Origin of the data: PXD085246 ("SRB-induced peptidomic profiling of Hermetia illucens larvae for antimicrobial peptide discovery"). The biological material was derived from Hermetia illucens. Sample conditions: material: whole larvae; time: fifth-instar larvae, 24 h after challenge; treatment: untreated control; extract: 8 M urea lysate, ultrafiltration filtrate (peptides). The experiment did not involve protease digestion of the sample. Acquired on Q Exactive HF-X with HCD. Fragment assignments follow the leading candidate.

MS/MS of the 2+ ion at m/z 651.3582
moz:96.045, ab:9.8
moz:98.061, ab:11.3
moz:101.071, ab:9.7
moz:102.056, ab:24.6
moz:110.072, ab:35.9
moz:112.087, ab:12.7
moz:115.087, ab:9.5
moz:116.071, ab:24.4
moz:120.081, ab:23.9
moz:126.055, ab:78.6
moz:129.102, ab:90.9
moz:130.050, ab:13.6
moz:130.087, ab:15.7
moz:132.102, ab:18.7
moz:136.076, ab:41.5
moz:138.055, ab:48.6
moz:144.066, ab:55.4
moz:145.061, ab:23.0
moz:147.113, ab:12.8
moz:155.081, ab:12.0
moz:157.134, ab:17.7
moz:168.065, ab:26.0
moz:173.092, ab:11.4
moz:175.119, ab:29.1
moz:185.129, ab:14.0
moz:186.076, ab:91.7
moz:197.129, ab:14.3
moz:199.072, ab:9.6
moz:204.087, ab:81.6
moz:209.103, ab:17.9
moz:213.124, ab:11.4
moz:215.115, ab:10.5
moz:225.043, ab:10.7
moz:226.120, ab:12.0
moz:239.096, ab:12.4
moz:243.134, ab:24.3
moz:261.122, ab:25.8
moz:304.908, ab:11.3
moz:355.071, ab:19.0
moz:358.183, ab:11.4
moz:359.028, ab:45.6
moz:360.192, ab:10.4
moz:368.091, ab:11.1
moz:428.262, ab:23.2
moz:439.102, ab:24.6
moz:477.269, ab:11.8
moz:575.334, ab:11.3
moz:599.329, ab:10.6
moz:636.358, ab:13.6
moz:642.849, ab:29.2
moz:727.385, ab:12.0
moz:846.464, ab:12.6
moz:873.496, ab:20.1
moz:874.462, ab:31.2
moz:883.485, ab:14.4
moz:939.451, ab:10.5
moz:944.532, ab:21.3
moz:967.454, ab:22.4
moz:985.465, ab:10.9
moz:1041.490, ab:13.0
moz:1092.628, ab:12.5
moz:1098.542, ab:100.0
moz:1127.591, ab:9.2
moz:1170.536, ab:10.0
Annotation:
y1 +R	175.119
y4 +PVG	428.262
y5 +F	575.334
y8 +GLQ	873.496
y9 +A	944.532
b3 +SNR	358.183
b6 +AGL	599.329
b7 +Q	727.385
b8 +F	874.462
b11 +PVG	1127.591
y2-NH3	215.115
a8	846.464
precursor-NH3^2	642.849
immonium Q	101.071
immonium R-NH3	112.087
immonium F	120.081
Matches:
#1 SNRAGLQFPVGR - 0.99
Modifications: none | Calculated mass: 1300.7000 Da | Error: +1.4 ppm | Share of listed intensity explained: 18% | Bond coverage: 6 of 11 | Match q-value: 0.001 | Precursor neutral mass: 1300.702 Da | Order taken from the database: S1-R3, G5-L6, P9-G11